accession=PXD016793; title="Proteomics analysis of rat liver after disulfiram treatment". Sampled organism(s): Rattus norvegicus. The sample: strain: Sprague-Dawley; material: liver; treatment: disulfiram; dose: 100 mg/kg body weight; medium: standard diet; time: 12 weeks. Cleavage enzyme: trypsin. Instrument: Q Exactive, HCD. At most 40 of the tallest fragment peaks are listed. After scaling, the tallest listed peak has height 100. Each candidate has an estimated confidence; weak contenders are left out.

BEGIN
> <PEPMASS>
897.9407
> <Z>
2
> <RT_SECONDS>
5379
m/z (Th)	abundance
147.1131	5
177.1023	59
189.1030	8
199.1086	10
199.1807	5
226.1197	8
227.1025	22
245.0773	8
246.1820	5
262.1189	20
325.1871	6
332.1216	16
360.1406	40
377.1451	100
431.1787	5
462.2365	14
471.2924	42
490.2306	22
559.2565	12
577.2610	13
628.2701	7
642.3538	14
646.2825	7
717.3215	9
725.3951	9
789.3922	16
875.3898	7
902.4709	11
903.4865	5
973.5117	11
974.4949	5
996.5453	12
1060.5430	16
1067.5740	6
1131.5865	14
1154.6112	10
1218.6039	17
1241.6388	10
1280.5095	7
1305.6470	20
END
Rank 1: [Carbamidomethyl]-FGDLSSASAIM[Oxidation]GNPQVK 70%
Precursor neutral mass: 1793.867 Da
Annotation:
- 147.1131: y(1)
- 177.1023: a(1)
- 226.1197: internal-PQ
- 246.1820: y(2)
- 262.1189: b(2)
- 325.1871: internal-PQV
- 377.1451: b(3)
- 462.2365: a(4)
- 471.2924: y(4)
- 490.2306: b(4)
- 559.2565: b(5)-H2O
- 577.2610: b(5)
- 642.3538: y(6)
- 646.2825: b(6)-H2O
- 717.3215: b(7)-H2O
- 725.3951: y(7)-CH4SO
- 789.3922: y(7)
- 875.3898: b(9)-H2O
- 902.4709: y(8)
- 973.5117: y(9)
- 996.5453: y(10)-CH4SO
- 1060.5430: y(10)
- 1131.5865: y(11)
- 1154.6112: y(12)-CH4SO
- 1218.6039: y(12)
- 1305.6470: y(13)